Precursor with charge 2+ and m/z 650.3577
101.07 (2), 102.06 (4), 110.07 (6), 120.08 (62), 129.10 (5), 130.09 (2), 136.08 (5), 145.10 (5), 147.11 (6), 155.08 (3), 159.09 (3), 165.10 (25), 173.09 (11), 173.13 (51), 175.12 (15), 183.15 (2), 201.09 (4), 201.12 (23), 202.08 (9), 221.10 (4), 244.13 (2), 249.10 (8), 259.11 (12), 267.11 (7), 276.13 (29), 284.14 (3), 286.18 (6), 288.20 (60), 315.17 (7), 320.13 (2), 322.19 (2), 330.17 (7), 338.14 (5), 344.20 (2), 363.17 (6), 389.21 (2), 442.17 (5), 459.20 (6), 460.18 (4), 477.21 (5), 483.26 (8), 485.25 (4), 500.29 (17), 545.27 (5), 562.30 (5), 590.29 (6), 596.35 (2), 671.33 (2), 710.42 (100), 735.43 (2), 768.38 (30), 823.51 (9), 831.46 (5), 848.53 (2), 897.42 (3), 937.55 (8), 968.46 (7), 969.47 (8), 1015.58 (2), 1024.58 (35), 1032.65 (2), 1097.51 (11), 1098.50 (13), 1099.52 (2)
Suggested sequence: FQSNIPIPDLR [99%]
Monoisotopic mass: 1298.6983 Da
Precursor error: +2.0 ppm
Share of listed intensity explained: 56%
Backbone bonds with an ion: 7 of 10
Protein's organism: Drosophila melanogaster
Order not shown by the fragments: F1-Q2, P6-I7, P8-D9
Explained peaks: 101.07 [immonium Q], 120.08 [immonium F], 175.12 [y1], 202.08 [int SN], 259.11 [b2-NH3], 276.13 [b2], 288.20 [y2], 315.17 [int SNI], 363.17 [b3], 459.20 [b4-H2O], 460.18 [b4-NH3], 477.21 [b4], 483.26 [y4-NH3], 500.29 [y4], 562.30 [a5], 590.29 [b5], 710.42 [y6], 823.51 [y7], 937.55 [y8], 1024.58 [y9]

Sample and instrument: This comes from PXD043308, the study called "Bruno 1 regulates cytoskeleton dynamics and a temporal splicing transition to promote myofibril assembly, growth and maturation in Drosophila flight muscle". Sample: Drosophila melanogaster. Sample details: material: flight muscle. The protease here was trypsin. The fragmentation method was HCD, and the measurements were made on Q Exactive HF.